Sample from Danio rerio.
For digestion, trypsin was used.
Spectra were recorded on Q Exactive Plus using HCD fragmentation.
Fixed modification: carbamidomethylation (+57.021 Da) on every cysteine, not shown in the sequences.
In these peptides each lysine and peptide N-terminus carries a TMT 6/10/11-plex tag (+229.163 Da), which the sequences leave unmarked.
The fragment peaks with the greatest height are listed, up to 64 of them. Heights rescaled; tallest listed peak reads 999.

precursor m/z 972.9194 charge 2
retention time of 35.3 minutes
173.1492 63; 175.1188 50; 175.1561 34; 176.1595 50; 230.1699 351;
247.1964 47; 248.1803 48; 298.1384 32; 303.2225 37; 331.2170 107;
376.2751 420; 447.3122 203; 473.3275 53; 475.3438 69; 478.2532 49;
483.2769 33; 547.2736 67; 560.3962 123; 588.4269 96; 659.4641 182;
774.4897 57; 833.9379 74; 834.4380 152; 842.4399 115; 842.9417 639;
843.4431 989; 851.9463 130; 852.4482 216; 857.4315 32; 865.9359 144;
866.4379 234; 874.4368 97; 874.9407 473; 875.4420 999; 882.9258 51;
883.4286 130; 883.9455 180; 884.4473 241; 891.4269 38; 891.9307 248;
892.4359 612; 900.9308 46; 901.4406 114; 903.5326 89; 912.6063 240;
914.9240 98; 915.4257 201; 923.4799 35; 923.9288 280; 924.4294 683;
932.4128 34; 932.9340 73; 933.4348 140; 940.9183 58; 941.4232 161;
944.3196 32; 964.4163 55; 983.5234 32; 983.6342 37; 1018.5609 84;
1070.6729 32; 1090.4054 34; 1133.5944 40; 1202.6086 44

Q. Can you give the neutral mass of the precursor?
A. First m/z − 1.00728, then × 2: 1943.824 Da.

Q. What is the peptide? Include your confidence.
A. TM(+15.99)S(+79.97)S(+79.97)DDEDVLAK (0.99)

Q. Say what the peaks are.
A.
* 230.1699 = intact tag
* 303.2225 = a1
* 331.2170 = b1
* 376.2751 = y1
* 447.3122 = y2
* 478.2532 = b2
* 547.2736 = b3-98
* 560.3962 = y3
* 659.4641 = y4
* 774.4897 = y5
* 903.5326 = y6
* 923.9288 = precursor-98^2+
* 940.9183 = precursor-64^2+
* 944.3196 = b6-98
* 1018.5609 = y7
* 1133.5944 = y8
* 1202.6086 = y9-98

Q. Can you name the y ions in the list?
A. y1, y2, y3, y4, y5, y6, y7 and y8.

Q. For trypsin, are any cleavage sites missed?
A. Missed cleavages: none.